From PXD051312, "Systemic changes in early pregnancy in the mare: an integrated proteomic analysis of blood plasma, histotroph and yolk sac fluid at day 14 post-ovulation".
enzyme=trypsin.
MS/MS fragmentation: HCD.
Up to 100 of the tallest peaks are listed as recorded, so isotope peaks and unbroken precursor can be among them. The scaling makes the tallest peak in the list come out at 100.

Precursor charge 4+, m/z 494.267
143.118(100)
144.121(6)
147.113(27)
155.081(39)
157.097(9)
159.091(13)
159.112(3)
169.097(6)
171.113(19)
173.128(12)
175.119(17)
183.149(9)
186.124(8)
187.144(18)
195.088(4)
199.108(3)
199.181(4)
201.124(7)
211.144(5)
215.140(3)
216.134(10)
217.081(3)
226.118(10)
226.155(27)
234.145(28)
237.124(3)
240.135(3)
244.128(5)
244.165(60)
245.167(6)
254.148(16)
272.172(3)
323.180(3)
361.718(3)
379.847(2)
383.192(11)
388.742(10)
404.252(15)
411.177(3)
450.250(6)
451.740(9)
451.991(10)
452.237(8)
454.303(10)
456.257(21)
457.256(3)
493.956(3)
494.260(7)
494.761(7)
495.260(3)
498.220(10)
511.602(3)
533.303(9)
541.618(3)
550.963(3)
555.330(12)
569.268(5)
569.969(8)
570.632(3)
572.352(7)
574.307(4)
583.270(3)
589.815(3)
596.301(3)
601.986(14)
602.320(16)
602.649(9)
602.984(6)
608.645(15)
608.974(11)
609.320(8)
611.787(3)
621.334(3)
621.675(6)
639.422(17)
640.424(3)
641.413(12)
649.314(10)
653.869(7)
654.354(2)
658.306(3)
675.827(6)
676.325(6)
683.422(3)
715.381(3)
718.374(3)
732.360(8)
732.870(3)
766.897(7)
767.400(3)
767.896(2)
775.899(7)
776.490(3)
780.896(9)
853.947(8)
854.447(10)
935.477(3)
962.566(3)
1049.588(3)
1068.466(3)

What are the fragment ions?
143.118 (a(2)), 144.121 (a(2) M+1), 147.113 (y(1)), 159.091 (immonium W), 171.113 (b(2)), 226.155 (y(2)-H2O), 244.165 (y(2)), 245.167 (y(2) M+1), 254.148 (internal-PGV), 323.180 (internal-HGK), 383.192 (internal-PGVE), 388.742 (y(7)^2), 411.177 (internal-SWH), 451.740 (y(16)^4), 451.991 (y(16)^4 M+1), 454.303 (y(4)), 498.220 (internal-PGVED), 589.815 (y(10)^2), 601.986 (y(16)^3), 602.320 (y(16)^3 M+1), 602.649 (y(16)^3 M+2), 602.984 (y(16)^3 M+3), 639.422 (y(6)), 640.424 (y(6) M+1), 653.869 (y(11)^2), 766.897 (y(13)-H2O^2), 767.400 (y(13)-H2O^2 M+1), 767.896 (y(13)-H2O^2 M+2), 775.899 (y(13)^2), 776.490 (y(7)), 853.947 (y(15)^2), 854.447 (y(15)^2 M+1), 962.566 (y(8)), 1049.588 (y(9))

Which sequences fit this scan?
#1 GIPGVEDKESWHGKPLPK - near certain, 99%